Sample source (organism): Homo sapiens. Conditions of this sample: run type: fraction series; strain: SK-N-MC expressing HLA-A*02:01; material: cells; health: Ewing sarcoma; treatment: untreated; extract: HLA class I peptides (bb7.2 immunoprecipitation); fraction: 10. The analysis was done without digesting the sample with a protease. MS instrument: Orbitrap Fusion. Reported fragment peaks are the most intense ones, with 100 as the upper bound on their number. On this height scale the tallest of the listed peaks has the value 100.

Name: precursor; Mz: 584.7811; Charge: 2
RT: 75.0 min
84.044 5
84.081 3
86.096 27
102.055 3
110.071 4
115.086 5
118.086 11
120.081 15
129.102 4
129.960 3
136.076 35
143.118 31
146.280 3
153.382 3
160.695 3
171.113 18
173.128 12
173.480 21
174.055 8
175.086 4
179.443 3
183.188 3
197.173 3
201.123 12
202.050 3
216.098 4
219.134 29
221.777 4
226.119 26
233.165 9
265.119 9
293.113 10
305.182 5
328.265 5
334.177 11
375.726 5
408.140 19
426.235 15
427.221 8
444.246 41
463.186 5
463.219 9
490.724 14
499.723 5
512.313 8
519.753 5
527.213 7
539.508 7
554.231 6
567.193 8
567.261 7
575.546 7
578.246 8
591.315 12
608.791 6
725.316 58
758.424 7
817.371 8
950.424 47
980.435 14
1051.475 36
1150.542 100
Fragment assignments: 118.086: y1 +V, 219.134: y2 +T, 444.246: y4 +PQ, 591.315: y5 +F, 171.113: b2 +AV, 334.177: b3 +Y, 463.219: b4 +E, 578.246: b5 +D, 725.316: b6 +F, 950.424: b8 +PQ, 1051.475: b9 +T, 201.123: y2-H2O, 426.235: y4-H2O, 427.221: y4-NH3, 817.371: y7-H2O, 980.435: y8-H2O, 143.118: a2, 226.119: int(PQ), 265.119: int(YE-CO), 293.113: int(YE), 408.140: int(YED), 84.044: immonium E-H2O, 102.055: immonium E, 120.081: immonium F, 136.076: immonium Y
Possible sequences: {"AVYEDFPQTV": "confident, 99%"}
Molecular formula: C54H77N11O18 | Calculated monoisotopic mass: 1167.5448 Da | Explained intensity: 59% | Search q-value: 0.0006 | Taxon: Homo sapiens | Neutral mass: 1167.548 Da | Order not fixed by the main ion series: A1-V2, P7-Q8